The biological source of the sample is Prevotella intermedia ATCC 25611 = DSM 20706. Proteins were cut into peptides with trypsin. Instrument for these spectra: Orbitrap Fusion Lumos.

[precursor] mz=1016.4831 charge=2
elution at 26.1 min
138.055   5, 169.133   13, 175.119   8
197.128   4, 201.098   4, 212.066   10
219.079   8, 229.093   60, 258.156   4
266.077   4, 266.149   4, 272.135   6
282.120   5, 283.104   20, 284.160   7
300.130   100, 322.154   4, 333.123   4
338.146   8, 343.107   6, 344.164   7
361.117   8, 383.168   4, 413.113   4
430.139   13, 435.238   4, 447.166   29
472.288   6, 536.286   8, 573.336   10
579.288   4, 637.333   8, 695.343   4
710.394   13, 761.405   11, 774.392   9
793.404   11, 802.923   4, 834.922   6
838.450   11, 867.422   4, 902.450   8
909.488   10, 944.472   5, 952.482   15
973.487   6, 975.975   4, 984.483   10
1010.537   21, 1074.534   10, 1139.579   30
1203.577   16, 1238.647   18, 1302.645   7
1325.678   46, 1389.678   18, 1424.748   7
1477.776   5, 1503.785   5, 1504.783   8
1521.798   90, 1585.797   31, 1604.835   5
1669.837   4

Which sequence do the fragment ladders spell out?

With a charge of 2+, the precursor at m/z 1016.4831 amounts to 2030.952 Da as a neutral molecule.

The y ions, taken from the C-terminus, build up from water plus a proton (19.018):
y1 175.119: +156.101 = R
y2 322.154: +147.035 = M(+15.99)
y3 435.238: +113.084 = L/I
y4 536.286: +101.048 = T
y5 637.333: +101.047 = T
y6 774.392: +137.059 = H
y7 902.450: +128.058 = Q
y8 973.487: +71.037 = A
y9 1074.534: +101.047 = T
y10 1203.577: +129.043 = E
y11 1302.645: +99.068 = V
y12 1389.678: +87.033 = S
y14 1585.797: +196.119 = a gap consistent with P + V
What is left from the last y ion to MH+: 446.16 = a stretch of undetermined residues

b series from the N-terminal end, starting value H+ (1.007):
b2 229.093: +228.086 = a gap consistent with M + P, or N + N
b3 300.130: +71.037 = A
b4 447.166: +147.036 = M(+15.99)

These singly charged ions give only part of the sequence: [228.086]AM(ox)[196.119]SVETAQHTTLM(ox)R. I and L are not distinguished.

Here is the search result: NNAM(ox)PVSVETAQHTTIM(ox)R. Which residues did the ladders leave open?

228.086 = NN (calculated 228.086)
196.119 = PV (calculated 196.121)
The peptide's calculated mass is 2030.951 Da.

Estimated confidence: 99%
What each peak is: y_1 (175.119), y_2 (322.154), y_3 (435.238), y_4 (536.286), y_5 (637.333), y_6 (774.392), y_7 (902.450), y_8 (973.487), y_9 (1074.534), y_10 (1203.577), y_11 (1302.645), y_12 (1389.678), y_12^2 (695.343), y_14 (1585.797), y_14^2 (793.404), b_2 (229.093), b_3 (300.130), b_4 (447.166), y_2-CH4SO (258.156), y_4-CH4SO (472.288), y_5-CH4SO (573.336), y_6-CH4SO (710.394), y_7-CH4SO (838.450), y_8-CH4SO (909.488), y_9-CH4SO (1010.537), y_10-CH4SO (1139.579), y_11-CH4SO (1238.647), y_12-CH4SO (1325.678), y_13-CH4SO (1424.748), y_14-CH4SO (1521.798), y_14-CH4SO^2 (761.405), b_2-NH3 (212.066), b_3-H2O (282.120), b_3-NH3 (283.104), b_4-CH4SO (383.168), b_4-NH3 (430.139), b_6-CH4SO (579.288), a_2 (201.098), a_3 (272.135), parent-CH4SO^2 (984.483), PV-CO internal (169.133), PV internal (197.128), AM(ox) internal (219.079), PVS-H2O internal (266.149), PVS internal (284.160), NAM(ox) internal (333.123), M(ox)PV internal (344.164)